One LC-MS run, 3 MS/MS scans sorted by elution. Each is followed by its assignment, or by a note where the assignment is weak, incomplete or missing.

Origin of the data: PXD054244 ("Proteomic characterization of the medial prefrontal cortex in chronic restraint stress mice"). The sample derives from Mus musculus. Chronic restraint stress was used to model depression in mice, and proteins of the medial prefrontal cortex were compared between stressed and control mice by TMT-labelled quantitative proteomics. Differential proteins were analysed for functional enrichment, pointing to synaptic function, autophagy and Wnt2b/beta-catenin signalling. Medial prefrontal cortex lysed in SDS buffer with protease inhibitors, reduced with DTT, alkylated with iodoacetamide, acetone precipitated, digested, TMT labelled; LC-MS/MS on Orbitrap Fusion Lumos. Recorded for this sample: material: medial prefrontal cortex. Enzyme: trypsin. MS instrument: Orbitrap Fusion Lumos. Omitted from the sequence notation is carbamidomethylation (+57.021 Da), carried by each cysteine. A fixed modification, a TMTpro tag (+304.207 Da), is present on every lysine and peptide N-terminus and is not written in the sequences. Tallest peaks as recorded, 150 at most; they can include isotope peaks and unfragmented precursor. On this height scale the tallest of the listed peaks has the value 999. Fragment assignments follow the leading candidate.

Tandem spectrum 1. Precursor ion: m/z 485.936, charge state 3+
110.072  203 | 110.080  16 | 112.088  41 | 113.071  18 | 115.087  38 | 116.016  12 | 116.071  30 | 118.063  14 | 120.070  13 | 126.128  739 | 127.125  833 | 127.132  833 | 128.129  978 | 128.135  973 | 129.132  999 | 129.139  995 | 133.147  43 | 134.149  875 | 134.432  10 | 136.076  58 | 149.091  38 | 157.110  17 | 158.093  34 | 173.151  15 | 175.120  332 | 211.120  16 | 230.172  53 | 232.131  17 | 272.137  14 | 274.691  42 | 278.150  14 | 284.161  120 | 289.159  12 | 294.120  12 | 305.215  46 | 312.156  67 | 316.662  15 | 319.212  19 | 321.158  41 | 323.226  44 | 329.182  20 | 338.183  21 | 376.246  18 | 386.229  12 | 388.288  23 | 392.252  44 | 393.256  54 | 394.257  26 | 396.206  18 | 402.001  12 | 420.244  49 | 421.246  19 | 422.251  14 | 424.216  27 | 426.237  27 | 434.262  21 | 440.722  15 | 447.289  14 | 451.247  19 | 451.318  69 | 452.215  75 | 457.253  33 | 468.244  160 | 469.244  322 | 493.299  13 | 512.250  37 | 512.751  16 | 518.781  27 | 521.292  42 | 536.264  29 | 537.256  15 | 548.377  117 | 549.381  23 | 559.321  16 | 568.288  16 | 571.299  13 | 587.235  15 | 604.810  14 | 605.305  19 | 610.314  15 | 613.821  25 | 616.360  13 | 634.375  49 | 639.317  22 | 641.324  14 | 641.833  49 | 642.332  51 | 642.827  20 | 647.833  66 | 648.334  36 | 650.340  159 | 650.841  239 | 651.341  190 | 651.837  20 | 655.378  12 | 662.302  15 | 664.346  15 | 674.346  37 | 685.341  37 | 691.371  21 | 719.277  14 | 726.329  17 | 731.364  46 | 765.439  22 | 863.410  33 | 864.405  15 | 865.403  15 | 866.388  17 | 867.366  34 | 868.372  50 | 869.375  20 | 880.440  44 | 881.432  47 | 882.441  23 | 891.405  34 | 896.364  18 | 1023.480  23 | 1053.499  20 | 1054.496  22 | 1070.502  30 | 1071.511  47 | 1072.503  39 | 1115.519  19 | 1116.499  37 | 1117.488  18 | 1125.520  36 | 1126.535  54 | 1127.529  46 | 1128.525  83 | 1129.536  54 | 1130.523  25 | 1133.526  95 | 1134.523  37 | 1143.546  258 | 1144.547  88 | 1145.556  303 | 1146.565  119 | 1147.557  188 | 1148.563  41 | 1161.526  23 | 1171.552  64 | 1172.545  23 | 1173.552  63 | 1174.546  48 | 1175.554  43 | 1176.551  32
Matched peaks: 112.088: imm. R-NH3, 126.128: reporter ion, 127.125: reporter ion, 127.132: reporter ion, 128.129: reporter ion, 128.135: reporter ion, 129.132: reporter ion, 129.139: reporter ion, 133.147: reporter ion, 134.149: reporter ion, 274.691: y2^2, 305.215: intact tag, 392.252: a1, 420.244: b1, 421.246: b1 13C, 440.722: y5^2, 451.318: y1, 518.781: y6^2, 548.377: y2, 549.381: y2 13C, 559.321: b2-NH3, 674.346: b3-NH3, 691.371: b3, 731.364: b4-NH3, 765.439: y4, 863.410: y5-NH3, 880.440: y5, 891.405: b5-NH3
Potential peptides: {"DRDGCPK": 0.90}
PTMs: only the fixed ones; Calculated monoisotopic mass: 1454.7797 Da; Taxon: Mus musculus
Probably co-isolated: ESLHNNPANR [z=3] - 175.120: y1, 457.253: y4, 521.292: b2, 571.299: y5, 634.375: b3, 685.341: y6

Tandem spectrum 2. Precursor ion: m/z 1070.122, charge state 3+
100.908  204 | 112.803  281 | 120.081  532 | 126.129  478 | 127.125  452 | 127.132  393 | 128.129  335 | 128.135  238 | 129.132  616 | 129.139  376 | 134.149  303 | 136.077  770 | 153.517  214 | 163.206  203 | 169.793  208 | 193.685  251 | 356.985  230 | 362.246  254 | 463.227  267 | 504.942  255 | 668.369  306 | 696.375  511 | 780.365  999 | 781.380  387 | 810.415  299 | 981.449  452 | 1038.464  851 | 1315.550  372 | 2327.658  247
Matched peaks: 120.081: imm. F, 126.129: reporter ion, 127.125: reporter ion, 127.132: reporter ion, 128.129: reporter ion, 128.135: reporter ion, 129.132: reporter ion, 129.139: reporter ion, 134.149: reporter ion, 136.077: imm. Y, 463.227: y5, 668.369: a5, 696.375: b5, 780.365: y8, 810.415: b7, 981.449: y11, 1038.464: y12, 1315.550: y15
Potential peptides: {"GGGGYGGSGDGYNGFGNDGGYGGGSPGYSGGSR": 0.60}

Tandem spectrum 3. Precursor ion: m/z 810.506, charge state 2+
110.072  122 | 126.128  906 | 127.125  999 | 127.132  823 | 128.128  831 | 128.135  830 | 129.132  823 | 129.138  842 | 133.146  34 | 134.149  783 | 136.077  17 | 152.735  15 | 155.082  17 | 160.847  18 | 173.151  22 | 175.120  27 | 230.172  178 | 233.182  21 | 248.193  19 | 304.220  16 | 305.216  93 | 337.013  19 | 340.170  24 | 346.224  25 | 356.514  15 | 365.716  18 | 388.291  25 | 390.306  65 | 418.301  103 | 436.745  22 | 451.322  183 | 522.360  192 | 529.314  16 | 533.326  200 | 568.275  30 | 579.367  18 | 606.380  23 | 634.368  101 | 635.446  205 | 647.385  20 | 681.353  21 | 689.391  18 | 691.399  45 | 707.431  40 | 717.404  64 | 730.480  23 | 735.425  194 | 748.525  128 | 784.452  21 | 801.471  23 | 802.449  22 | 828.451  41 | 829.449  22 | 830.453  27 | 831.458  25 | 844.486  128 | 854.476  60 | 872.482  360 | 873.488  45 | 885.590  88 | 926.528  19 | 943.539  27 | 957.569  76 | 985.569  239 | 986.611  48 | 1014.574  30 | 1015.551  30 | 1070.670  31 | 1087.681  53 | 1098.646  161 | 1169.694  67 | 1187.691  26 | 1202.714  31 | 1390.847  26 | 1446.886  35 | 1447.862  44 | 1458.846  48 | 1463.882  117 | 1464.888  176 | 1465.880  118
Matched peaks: 110.072: imm. H, 126.128: reporter ion, 127.125: reporter ion, 127.132: reporter ion, 128.128: reporter ion, 128.135: reporter ion, 129.132: reporter ion, 129.138: reporter ion, 133.146: reporter ion, 134.149: reporter ion, 305.216: intact tag, 390.306: a1, 418.301: b1, 436.745: b5^2, 451.322: y1, 522.360: y2, 533.326: b2, 606.380: a3, 634.368: b3, 635.446: y3, 707.431: a4, 717.404: b4-H2O, 735.425: b4, 748.525: y4, 844.486: a5, 854.476: b5-H2O, 872.482: b5, 873.488: b5 13C, 885.590: y5, 957.569: a6, 985.569: b6, 1070.670: y7-NH3, 1087.681: y7, 1098.646: b7, 1169.694: b8, 1202.714: y8
Potential peptides: {"LDTTHLLAK": 0.99}
PTMs: only the fixed ones; Calculated monoisotopic mass: 1618.9903 Da; Taxon: Mus musculus